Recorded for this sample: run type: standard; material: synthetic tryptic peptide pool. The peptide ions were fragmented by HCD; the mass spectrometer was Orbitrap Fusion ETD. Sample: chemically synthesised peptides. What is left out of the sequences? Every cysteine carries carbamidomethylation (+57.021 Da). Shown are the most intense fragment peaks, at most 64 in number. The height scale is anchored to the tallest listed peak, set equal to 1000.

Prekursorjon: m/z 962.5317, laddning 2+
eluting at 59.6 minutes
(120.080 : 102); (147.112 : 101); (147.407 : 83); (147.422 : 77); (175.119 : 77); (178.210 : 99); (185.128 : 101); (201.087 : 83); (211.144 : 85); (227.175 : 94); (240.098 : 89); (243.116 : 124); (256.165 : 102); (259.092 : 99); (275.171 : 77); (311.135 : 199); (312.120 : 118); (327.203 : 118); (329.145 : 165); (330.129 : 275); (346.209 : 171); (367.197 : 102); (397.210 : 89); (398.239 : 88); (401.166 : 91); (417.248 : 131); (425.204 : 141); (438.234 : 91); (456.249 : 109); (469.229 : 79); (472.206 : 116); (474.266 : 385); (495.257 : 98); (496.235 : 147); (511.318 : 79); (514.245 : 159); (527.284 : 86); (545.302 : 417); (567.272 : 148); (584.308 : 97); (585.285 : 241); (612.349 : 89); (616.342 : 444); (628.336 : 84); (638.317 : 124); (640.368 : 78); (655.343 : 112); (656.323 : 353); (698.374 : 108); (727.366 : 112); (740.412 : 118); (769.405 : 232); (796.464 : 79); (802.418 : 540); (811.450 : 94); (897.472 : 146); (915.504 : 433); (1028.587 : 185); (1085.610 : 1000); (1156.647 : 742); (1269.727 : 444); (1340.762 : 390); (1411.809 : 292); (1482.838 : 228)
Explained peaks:
  1085.610 y11
  1156.647 y12
  802.418 y8
  616.342 y7
  1269.727 y13
  915.504 y9
  545.302 y6
  1340.762 y14
  474.266 y5
  1411.809 y15
  1482.838 y16
  311.135 b3-H2O
  1028.587 y10
  346.209 y3
  329.145 b3
  567.272 b6-NH3
  496.235 b5-NH3
  425.204 b4-NH3
  417.248 y4
  638.317 b7-NH3
  327.203 internal ALAA
  312.120 b3-NH3
  655.343 b7
  256.165 internal ALA
  147.112 y1
  185.128 internal AL
  495.257 b5-H2O
  584.308 b6
  227.175 internal IL
  240.098 b2-H2O
  275.171 y2
Best candidate: EQALAAALAGILWAAGAAQK
Assignment confidence: 90%
Molecular formula: C87H142N24O25
Theoretical neutral mass: 1923.0578 Da
Intensity explained: 67%
Bonds covered: 17 of 19
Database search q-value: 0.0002
Observed mass: 1923.049 Da
Peptide ends: one end was not made by the enzyme
Residues whose order the peaks leave open: E1-A3